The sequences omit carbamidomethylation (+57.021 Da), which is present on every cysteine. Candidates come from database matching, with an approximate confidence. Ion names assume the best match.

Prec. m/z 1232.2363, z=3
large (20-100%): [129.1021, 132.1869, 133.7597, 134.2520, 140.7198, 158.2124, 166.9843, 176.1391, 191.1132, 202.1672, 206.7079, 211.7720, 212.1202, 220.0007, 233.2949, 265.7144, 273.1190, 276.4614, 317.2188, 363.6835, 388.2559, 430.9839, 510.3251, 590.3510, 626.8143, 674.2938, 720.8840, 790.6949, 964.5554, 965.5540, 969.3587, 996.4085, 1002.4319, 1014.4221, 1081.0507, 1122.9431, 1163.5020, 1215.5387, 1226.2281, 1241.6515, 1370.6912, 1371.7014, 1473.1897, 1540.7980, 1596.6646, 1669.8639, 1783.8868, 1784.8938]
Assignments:
317.2188	y3
388.2559	y4
590.3510	y6
964.5554	y9
1241.6515	y11
1370.6912	y12
1540.7980	y14
1081.0507	y20++
273.1190	b3
1002.4319	b9
129.1021	y1-H2O
1226.2281	prec-H2O+++
1371.7014	y12 isotope
Sequence: GNTSLYDHNDNTSDYSKNGAGIENYNFITTAGLK
Conf.: probable, 90%
PTMs: none
Formula: C158H236N44O59
Monoisotopic mass: 3693.6819 Da
Mass error: +1.4 ppm
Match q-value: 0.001
Observed mass: 3693.687 Da
Order not shown by the fragments: G1-T3, S4-N9, D10-D14, Y15-A20, G21-I22, N24-Y25, N26-I28, G32-K34

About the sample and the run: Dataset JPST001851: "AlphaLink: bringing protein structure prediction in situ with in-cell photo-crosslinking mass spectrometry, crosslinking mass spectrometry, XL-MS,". The origin of the sample is Escherichia coli. Recorded for this sample: run type: fraction series; strain: K12; material: cells; treatment: photo-leucine labelling and in-cell UV crosslinking; dose: 0.75 mM photo-leucine; time: 22 h growth; medium: M9 minimal medium with 0.2% glucose; extract: membrane fraction, crosslinked peptides enriched by SCX and SEC; fraction: SCX18_SEC6. The sample was digested using trypsin. The instrument used was Orbitrap Fusion Lumos.